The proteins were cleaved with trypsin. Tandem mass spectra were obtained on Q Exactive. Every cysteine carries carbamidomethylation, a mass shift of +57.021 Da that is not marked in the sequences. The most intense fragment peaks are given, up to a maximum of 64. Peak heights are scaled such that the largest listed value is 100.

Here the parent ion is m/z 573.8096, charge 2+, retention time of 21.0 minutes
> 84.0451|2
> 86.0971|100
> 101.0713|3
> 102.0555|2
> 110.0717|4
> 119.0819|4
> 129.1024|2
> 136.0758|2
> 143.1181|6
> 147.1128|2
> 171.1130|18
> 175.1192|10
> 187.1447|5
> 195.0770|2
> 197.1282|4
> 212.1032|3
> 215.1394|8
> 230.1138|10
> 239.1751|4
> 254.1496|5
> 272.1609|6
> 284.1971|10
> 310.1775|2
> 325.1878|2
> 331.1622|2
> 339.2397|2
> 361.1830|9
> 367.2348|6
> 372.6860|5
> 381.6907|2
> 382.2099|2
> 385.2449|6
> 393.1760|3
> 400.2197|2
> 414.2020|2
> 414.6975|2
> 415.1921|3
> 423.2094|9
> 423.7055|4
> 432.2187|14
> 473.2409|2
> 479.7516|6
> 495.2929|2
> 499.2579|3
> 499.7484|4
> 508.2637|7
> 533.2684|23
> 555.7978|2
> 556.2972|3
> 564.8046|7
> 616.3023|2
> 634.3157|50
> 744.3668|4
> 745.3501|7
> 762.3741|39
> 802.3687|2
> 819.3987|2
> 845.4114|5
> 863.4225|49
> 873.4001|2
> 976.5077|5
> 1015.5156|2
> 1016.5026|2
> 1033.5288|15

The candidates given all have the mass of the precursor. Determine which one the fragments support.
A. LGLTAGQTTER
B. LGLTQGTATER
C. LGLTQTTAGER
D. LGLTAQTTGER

It's C: LGLTQTTAGER.

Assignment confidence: 99%
Interpreted peaks: 86.0971: Imm-L/I | 634.3157: y6 | 863.4225: y8 | 762.3741: y7 | 533.2684: y5 | 171.1130: b2 | 1033.5288: y10 | 432.2187: y4 | 230.1138: internal TQ | 175.1192: y1 | 284.1971: b3 | 423.2094: y8-18(2+) | 361.1830: y3 | 215.1394: internal LT | 564.8046: precursor-18(2+) | 745.3501: y7-17 | 508.2637: y10-18(2+) | 272.1609: internal GLT | 479.7516: y9-18(2+) | 385.2449: b4 | 367.2348: b4-18 | 143.1181: a2 | 254.1496: internal GLT-18 | 976.5077: y9 | 372.6860: y7-18(2+) | 187.1447: internal LT-28 | 845.4114: y8-18 | 744.3668: y7-18 | 423.7055: y8-17(2+) | 197.1282: internal LT-18 | 212.1032: internal TQ-18 | 101.0713: Imm-Q | 415.1921: y4-17 | 616.3023: y6-18 | 381.6907: y7(2+) | 84.0451: Imm-E-18 | 331.1622: internal TQT | 1016.5026: y10-17 | 102.0555: Imm-E | 495.2929: b5-18 | 400.2197: internal GLTQ | 1015.5156: y10-18